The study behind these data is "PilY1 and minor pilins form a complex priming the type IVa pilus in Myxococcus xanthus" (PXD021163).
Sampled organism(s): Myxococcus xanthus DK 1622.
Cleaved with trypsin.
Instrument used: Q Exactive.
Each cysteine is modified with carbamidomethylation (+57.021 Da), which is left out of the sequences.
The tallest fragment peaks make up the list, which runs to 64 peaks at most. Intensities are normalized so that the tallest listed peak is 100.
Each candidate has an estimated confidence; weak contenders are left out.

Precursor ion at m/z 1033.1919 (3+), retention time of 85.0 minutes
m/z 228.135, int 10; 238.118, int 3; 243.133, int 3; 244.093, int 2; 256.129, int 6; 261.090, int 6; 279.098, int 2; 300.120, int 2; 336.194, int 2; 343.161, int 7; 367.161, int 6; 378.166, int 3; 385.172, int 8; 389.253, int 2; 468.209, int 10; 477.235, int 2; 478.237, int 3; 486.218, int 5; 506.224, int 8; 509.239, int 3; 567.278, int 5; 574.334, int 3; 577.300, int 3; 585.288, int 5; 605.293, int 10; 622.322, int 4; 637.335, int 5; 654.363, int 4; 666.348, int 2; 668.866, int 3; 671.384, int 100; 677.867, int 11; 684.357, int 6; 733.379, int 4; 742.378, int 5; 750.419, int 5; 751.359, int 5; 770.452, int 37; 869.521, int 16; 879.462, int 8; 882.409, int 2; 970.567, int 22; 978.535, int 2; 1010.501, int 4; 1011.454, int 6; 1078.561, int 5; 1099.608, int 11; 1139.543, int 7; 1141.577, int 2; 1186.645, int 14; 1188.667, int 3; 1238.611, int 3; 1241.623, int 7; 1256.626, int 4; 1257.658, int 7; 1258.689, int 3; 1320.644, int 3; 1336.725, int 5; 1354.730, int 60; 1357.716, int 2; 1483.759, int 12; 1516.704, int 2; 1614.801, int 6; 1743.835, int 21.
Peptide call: VQDYVKPTFYLEMEPASETVVPGQTLR, 0.99
Modified residues: none | Formula: C140H217N33O44S | Calculated mass: 3096.5478 Da | Intensity explained: 70% | Cleavages seen: 19 of 26 | From protein: Alpha-2-macroglobulin (MXAN_0585, Q1DES0) | Location: 393-419 | Protein's organism: Myxococcus xanthus | Precursor neutral mass: 3096.554 Da | Residues whose order the peaks leave open: V1-Q2, P7-F9, P15-A16, G23-Q24, T25-R27
Marked peaks: 228.135 b2, 238.118 int. PAS-H2O, 243.133 int. LE, 244.093 int. QD, 256.129 int. PAS, 261.090 int. EM, 279.098 int. DY, 336.194 y6^2, 343.161 b3, 378.166 int. DYV, 385.172 int. EPAS, 389.253 y3, 486.218 int. PASET, 506.224 b4, 509.239 int. PTFY, 574.334 y5, 577.300 a5, 585.288 int. PASETV, 605.293 b5, 622.322 int. PTFYL, 654.363 y6-NH3, 668.866 y13-H2O^2, 671.384 y6, 677.867 b11^2, 733.379 b6, 742.378 b12^2, 770.452 y7, 869.521 y8, 970.567 y9, 1010.501 y18^2, 1078.561 b9, 1099.608 y10, 1186.645 y11, 1238.611 y22-NH3^2, 1241.623 b10, 1336.725 y13-H2O, 1483.759 b12, 1614.801 b13, 1743.835 b14